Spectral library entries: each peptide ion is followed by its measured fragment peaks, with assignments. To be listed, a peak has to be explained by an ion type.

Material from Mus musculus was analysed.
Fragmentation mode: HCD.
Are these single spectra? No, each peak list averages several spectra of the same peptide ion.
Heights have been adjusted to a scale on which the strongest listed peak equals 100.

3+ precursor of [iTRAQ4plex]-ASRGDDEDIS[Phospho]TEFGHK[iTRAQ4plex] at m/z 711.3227
102.0552, int 6.0 "E immonium"
110.0716, int 23.2 "H immonium"
120.0809, int 12.0 "F immonium"
145.1108, int 10.6 "whole tag"
167.0932, int 3.2 "internal GH-CO"
188.1528, int 3.2 "a1"
195.0882, int 3.0 "internal GH"
214.6413, int 20.0 "y2^2+"
243.1521, int 12.8 "y3^2+"
291.2165, int 61.2 "y1"
316.1676, int 13.6 "b5^2+"
316.6880, int 16.5 "y4^2+"
372.2011, int 6.0 "y5-H2O^2+"
373.6820, int 34.3 "b6^2+"
381.2067, int 2.8 "y5^2+"
428.2756, int 30.2 "y2"
431.7317, int 3.1 "y6^2+"
438.2023, int 9.4 "b7^2+"
459.2802, int 2.8 "b3"
466.2409, int 4.8 "y7-H3PO4^2+"
485.2967, int 45.0 "y3"
486.7114, int 4.7 "b8-H2O^2+"
495.7166, int 88.8 "b8^2+"
522.7849, int 10.1 "y8-H3PO4^2+"
552.2590, int 9.3 "b9^2+"
580.3002, int 2.5 "y9-H3PO4^2+"
586.7700, int 16.5 "b10-H3PO4^2+"
631.3293, int 10.6 "b5"
632.3654, int 39.6 "y4"
637.2956, int 10.9 "b11-H3PO4^2+"
678.6647, int 100.0 "prec-H3PO4^3+"
701.8139, int 16.8 "b12-H3PO4^2+"
729.3326, int 3.7 "b6-NH3"
743.3968, int 7.7 "y5-H2O"
746.3558, int 21.7 "b6"
761.4151, int 10.1 "y5"
775.3559, int 3.7 "b13-H3PO4^2+"
775.8474, int 2.8 "b13-H3PO4^2+ isotope"
803.8651, int 4.1 "b14-H3PO4^2+"
862.4554, int 5.1 "y6"
872.3909, int 3.7 "b15-H3PO4^2+"
875.4003, int 7.3 "b7"
931.4812, int 7.7 "y7-H3PO4"
990.4258, int 37.2 "b8"
1044.5623, int 8.4 "y8-H3PO4"
1103.5013, int 4.4 "b9"
1172.5363, int 3.5 "b10-H3PO4"
1288.6317, int 2.8 "y10-H3PO4"
1402.6235, int 5.6 "b12-H3PO4"
1606.7219, int 3.6 "b14-H3PO4"
1607.6993, int 2.9 "b14-H3PO4 isotope"
How sure: 99%

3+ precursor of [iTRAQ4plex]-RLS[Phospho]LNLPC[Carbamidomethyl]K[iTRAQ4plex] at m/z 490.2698
145.1092, int 10.1 "whole tag"
230.0956, int 3.8 "internal PC[Carbamidomethyl]-CO"
242.1621, int 25.2 "b3-H3PO4^2+"
258.0906, int 3.9 "internal PC[Carbamidomethyl]"
274.6533, int 49.0 "y3^2+"
291.1507, int 4.6 "b3^2+"
291.2154, int 52.1 "y1"
298.7044, int 20.6 "b4-H3PO4^2+"
301.2079, int 3.9 "b1"
331.1967, int 1.3 "y4^2+"
355.7255, int 72.9 "b5-H3PO4^2+"
404.7141, int 45.3 "b5^2+"
412.2678, int 19.6 "b6-H3PO4^2+"
414.2944, int 3.2 "b2"
434.2183, int 5.2 "y2-NH3"
451.2461, int 66.4 "y2"
461.2523, int 4.0 "b6^2+"
483.3156, int 8.8 "b3-H3PO4"
530.2913, int 1.4 "y3-H2O"
548.2994, int 100.0 "y3"
596.4016, int 8.3 "b4-H3PO4"
661.3817, int 9.4 "y4"
710.4445, int 41.3 "b5-H3PO4"
808.4205, int 17.5 "b5"
823.5288, int 5.1 "b6-H3PO4"
921.4972, int 1.2 "b6"
How sure: 99%

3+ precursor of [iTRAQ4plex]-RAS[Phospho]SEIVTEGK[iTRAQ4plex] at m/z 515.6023
102.0543, int 2.7 "E immonium"
145.1061, int 4.3 "whole tag"
173.1275, int 2.8 "internal VT-CO"
201.1237, int 3.6 "internal VT"
203.1016, int 8.0 "internal TE-CO"
221.1366, int 3.9 "b3-H3PO4^2+"
230.1367, int 5.3 "y3-H2O^2+"
231.0963, int 5.6 "internal TE"
264.6528, int 9.5 "b4-H3PO4^2+"
270.1245, int 4.0 "b3^2+"
280.6609, int 1.9 "y4-H2O^2+"
289.6645, int 4.5 "y4^2+"
291.2138, int 9.6 "y1"
329.1743, int 25.7 "b5-H3PO4^2+"
330.1941, int 1.3 "y5-H2O^2+"
348.2351, int 67.8 "y2"
369.1584, int 10.9 "b5-H2O^2+"
378.1624, int 77.5 "b5^2+"
385.7158, int 18.1 "b6-H3PO4^2+"
434.7044, int 29.9 "b6^2+"
441.2698, int 4.4 "b3-H3PO4"
459.2680, int 10.4 "y3-H2O"
477.2768, int 44.7 "y3"
484.2418, int 5.0 "b7^2+"
485.7681, int 2.4 "b8-H3PO4^2+"
509.5912, int 2.6 "prec-H2O^3+"
525.7560, int 4.7 "b8-H2O^2+"
560.3159, int 3.2 "y4-H2O"
578.3236, int 100.0 "y4"
657.3412, int 19.0 "b5-H3PO4"
659.3874, int 2.1 "y5-H2O"
677.3920, int 31.3 "y5"
737.3057, int 3.0 "b5-H2O"
755.3152, int 28.9 "b5"
770.4243, int 15.3 "b6-H3PO4"
790.4824, int 2.7 "y6"
840.4052, int 8.2 "a6"
868.3994, int 26.0 "b6"
869.3882, int 5.0 "b6 isotope"
869.4999, int 5.9 "b7-H3PO4"
967.4751, int 5.7 "b7"
How sure: 98%

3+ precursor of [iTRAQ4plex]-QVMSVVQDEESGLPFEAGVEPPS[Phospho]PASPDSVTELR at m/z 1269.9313
102.0555, int 4.7 "E immonium"
120.0811, int 16.3 "F immonium"
145.1077, int 7.3 "whole tag"
157.0973, int 5.9 "internal GV"
167.0815, int 10.4 "internal SP-H2O"
175.1191, int 23.0 "y1"
185.0921, int 4.7 "internal SP"
195.1131, int 5.5 "internal PP"
217.1336, int 22.0 "internal PF-CO"
227.1026, int 5.1 "internal EP"
245.1289, int 23.0 "internal PF"
273.1685, int 12.4 "b1"
288.2032, int 28.5 "y2"
362.1114, int 30.5 "internal PPS[Phospho]"
372.2367, int 15.1 "b2"
374.1713, int 32.4 "internal PFE"
445.2079, int 14.3 "internal PFEA"
502.2339, int 8.2 "internal PFEAG"
503.2810, int 24.5 "b3"
518.2957, int 14.6 "y4"
530.2012, int 9.7 "internal PPS[Phospho]PA"
572.3003, int 15.6 "b4-H2O"
590.3105, int 21.9 "b4"
601.3030, int 9.6 "internal PFEAGV"
617.3660, int 6.3 "y5"
620.8110, int 9.7 "y12-H3PO4^2+"
661.3813, int 5.6 "a5"
669.3326, int 5.4 "y13-H3PO4^2+"
671.3682, int 35.2 "b5-H2O"
689.3793, int 28.2 "b5"
704.3952, int 28.2 "y6"
717.8650, int 44.8 "y14-H3PO4^2+"
757.8498, int 26.0 "y14-H2O^2+"
766.8541, int 100.0 "y14^2+"
788.4488, int 37.4 "b6"
985.4993, int 7.4 "y9-H2O"
1003.5062, int 31.4 "y9"
1031.5319, int 19.2 "b8"
1074.5444, int 5.4 "y10"
1153.5905, int 8.0 "y11-H2O"
1154.5706, int 4.8 "y11-NH3"
1160.5732, int 9.8 "b9"
1171.5980, int 35.0 "y11"
1240.6210, int 8.6 "y12-H3PO4"
1289.6162, int 9.4 "b10"
1337.6691, int 9.0 "y13-H3PO4"
1376.6489, int 7.0 "b11"
1415.6699, int 8.9 "b12-H2O"
1416.6724, int 9.9 "b12-H2O isotope"
1417.6547, int 5.7 "b12-H2O 2nd isotope"
1433.6641, int 14.2 "b12"
1518.7576, int 5.2 "a13"
1529.7264, int 4.8 "b13-NH3"
1532.7051, int 11.4 "y14"
1546.7556, int 24.9 "b13"
How sure: 99%

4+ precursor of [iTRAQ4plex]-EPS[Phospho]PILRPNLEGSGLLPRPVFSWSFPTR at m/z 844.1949
120.0810, int 17.2 "F immonium"
145.1081, int 26.2 "whole tag"
159.0920, int 3.1 "W immonium"
169.1338, int 3.1 "internal PV-CO"
175.1191, int 9.4 "y1"
197.1288, int 3.2 "internal PV"
212.1031, int 3.1 "internal PN"
246.1569, int 38.6 "a1"
274.1521, int 58.7 "b1"
356.1931, int 7.5 "y3-NH3"
373.2207, int 2.6 "y3"
440.2263, int 31.8 "b3-H3PO4"
460.2735, int 2.0 "b7-H3PO4^2+"
607.3189, int 2.0 "y5"
650.3628, int 3.2 "b5-H3PO4"
738.8920, int 3.4 "y12^2+"
787.4275, int 3.1 "b14-H3PO4^2+"
819.7070, int 45.7 "prec-H3PO4^4+"
819.9534, int 100.0 "prec-H3PO4^4+ isotope"
820.2016, int 90.6 "prec-H3PO4^4+ 2nd isotope"
838.4457, int 2.2 "y22^3+"
838.7825, int 4.7 "y22^3+ isotope"
839.9344, int 2.8 "prec-NH3^4+"
840.1841, int 2.4 "prec-NH3^4+ isotope"
876.1473, int 3.1 "y23^3+"
880.4434, int 2.9 "y7"
881.4357, int 2.3 "y7 isotope"
900.5029, int 2.1 "b16-H3PO4^2+"
946.2003, int 33.0 "y25^3+"
952.5129, int 8.6 "y17^2+"
1017.0308, int 2.4 "y18^2+"
1017.5367, int 3.3 "b7"
1027.4963, int 3.0 "y8"
1073.5786, int 2.3 "y19^2+"
1179.1278, int 12.3 "y21^2+"
1223.6226, int 9.7 "y10"
1459.7664, int 5.4 "y12-NH3"
How sure: 99%

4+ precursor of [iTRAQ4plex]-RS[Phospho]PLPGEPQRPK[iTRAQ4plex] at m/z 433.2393
183.1496, int 6.4 "internal PL-CO"
185.6201, int 3.7 "b2-H3PO4^2+"
211.1447, int 2.3 "internal PL"
234.1470, int 5.1 "b3-H3PO4^2+"
234.6085, int 6.7 "b2^2+"
283.1367, int 1.2 "b3^2+"
284.1254, int 2.1 "internal PGE"
339.6771, int 15.2 "b4^2+"
351.5380, int 14.0 "y8^3+"
370.2330, int 10.4 "b2-H3PO4"
385.2444, int 9.5 "y5^2+"
388.2687, int 1.9 "y2"
408.7462, int 10.9 "prec-H3PO4^4+"
408.9958, int 10.6 "prec-H3PO4^4+ isotope"
421.5821, int 3.7 "y10^3+"
468.2101, int 1.4 "b2"
478.2765, int 7.5 "y7^2+"
481.2385, int 1.7 "b7^2+"
518.2904, int 1.3 "y8-NH3^2+"
526.8030, int 100.0 "y8^2+"
583.3439, int 1.6 "y9^2+"
631.8721, int 4.4 "y10^2+"
650.3479, int 1.1 "a4"
678.3494, int 2.0 "b4"
769.4800, int 2.3 "y5"
How sure: 98%